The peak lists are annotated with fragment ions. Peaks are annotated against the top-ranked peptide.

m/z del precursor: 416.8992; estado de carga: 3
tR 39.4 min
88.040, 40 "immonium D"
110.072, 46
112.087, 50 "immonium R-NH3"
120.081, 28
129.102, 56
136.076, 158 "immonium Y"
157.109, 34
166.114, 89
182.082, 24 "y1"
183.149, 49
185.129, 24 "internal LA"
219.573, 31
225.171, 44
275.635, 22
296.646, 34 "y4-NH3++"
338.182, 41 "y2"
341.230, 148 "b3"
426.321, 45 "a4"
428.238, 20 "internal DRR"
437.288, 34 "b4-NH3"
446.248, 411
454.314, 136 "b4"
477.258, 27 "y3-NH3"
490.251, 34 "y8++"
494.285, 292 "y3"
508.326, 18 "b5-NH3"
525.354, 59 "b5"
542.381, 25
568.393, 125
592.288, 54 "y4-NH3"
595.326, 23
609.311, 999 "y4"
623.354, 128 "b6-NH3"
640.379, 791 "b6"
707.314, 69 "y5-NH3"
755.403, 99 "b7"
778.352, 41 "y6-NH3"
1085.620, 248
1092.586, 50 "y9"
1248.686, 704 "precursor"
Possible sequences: {"RLALADDRRY": "99%"}
Mods: none
Precursor error: +1.8 ppm
Protein match: Sialic acid-binding Ig-like lectin 15 (SIGLEC15, Q6ZMC9)
Residues: 131-140
Taxon: Homo sapiens

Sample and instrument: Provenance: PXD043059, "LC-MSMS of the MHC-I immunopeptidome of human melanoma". The biological source of the sample is Homo sapiens. Experimental condition: extract: MHC class I immunoprecipitated peptides. No protease was used to prepare these peptides. Mass spectrometer: orbitrap.